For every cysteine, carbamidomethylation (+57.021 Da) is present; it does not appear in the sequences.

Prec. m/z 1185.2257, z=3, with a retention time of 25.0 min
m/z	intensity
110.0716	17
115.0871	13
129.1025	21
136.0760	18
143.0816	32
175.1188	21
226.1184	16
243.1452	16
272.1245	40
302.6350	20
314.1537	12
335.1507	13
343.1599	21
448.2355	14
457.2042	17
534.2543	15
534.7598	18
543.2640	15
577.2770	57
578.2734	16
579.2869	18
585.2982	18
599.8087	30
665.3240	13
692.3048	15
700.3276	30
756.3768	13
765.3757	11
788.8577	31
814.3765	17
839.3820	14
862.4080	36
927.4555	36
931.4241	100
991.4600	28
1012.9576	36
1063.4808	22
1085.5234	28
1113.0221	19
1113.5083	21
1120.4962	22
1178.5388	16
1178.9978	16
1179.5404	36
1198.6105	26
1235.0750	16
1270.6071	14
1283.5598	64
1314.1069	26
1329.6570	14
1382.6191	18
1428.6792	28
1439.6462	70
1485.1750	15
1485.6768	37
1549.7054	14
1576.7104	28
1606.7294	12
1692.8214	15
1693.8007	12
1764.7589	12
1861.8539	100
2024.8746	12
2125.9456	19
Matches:
* AAEANKDNLSALMVTYPSTHGVYEEGIDEICR | 0.99
Mass error: +1.5 ppm | Cleavages seen: 28 of 31 | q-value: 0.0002
What each peak is: y_16²⁺ 931.42, y_16 1861.85, y_12 1439.65, y_10 1283.56, y_4 577.28, b_3 272.12, y_26²⁺ iso1 1485.68, precursor-NH3³⁺ 1179.54, b_9 927.46, y_17²⁺ 1012.96, y_7 862.41, b_2 143.08, y_13²⁺ 788.86, b_7 700.33, b_12²⁺ 599.81, y_8 991.46, b_11 1085.52, y_13 1576.71, b_12 1198.61, y_23²⁺ 1314.11, y_18²⁺ 1063.48, y_9 1120.50, b_4 343.16, y_1 175.12, y_19²⁺ 1113.02, y_18 2125.95, imm(Y) 136.08, y_11 1382.62, b_6 585.30, internal PSTHGV 579.29, b_11-NH3²⁺ 534.76, imm(H) 110.07, b_5 457.20, b_8 814.38, y_20²⁺ 1178.54, y_21²⁺ 1235.08, internal NK 243.15, b_11²⁺ 543.26, y_26²⁺ 1485.18, b_11-H2O²⁺ 534.25, b_16 1692.82, y_5 692.30, y_3 448.24, y_14²⁺ 839.38, y_22²⁺ 1270.61, b_13 1329.66, b_15-H2O²⁺ 756.38, b_13²⁺ 665.32, a_2 115.09, y_2 335.15, b_15²⁺ 765.38

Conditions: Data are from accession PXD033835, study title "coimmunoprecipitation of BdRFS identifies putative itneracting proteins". The material is from Brachypodium distachyon. Conditions of this sample: material: leaf; health: healthy; extract: co-immunoprecipitation eluate, in-gel trypsin digest. Protein digestion was performed with trypsin. Mass spectrometer: Q Exactive HF. Fragmentation method: HCD.